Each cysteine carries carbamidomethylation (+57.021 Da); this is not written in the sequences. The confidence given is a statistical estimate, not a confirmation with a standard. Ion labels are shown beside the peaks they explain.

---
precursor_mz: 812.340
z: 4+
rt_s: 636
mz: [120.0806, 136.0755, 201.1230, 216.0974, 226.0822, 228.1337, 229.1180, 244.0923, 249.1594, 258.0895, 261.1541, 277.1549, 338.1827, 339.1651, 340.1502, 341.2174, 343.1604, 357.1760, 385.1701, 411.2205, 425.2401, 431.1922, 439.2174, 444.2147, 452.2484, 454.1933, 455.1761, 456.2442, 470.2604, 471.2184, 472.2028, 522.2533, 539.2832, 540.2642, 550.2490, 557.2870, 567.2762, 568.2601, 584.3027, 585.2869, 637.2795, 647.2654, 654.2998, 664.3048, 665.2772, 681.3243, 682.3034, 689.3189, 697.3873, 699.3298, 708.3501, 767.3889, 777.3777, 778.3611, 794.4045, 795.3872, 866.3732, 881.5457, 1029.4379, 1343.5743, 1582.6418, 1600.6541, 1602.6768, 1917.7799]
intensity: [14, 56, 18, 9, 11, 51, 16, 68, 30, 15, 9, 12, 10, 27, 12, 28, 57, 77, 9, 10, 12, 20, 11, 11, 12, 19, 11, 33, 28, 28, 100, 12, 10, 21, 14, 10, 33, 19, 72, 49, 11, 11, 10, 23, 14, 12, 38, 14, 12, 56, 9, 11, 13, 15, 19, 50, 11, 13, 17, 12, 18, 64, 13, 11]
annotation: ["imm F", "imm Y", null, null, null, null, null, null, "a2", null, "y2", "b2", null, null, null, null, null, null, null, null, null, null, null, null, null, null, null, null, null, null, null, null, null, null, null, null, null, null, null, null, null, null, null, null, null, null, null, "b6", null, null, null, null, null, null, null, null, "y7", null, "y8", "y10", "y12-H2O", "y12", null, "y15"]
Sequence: YLEDPAFDTNYSTEPCWQYSDHHENK (prob. 0.90)
PTMs: only the fixed ones; Intensity explained: 17%; Cleavages seen: 8 of 25; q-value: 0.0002

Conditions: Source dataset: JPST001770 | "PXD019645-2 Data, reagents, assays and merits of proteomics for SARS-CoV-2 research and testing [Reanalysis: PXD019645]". Digestion protease: trypsin. Data acquired on Orbitrap Fusion Lumos.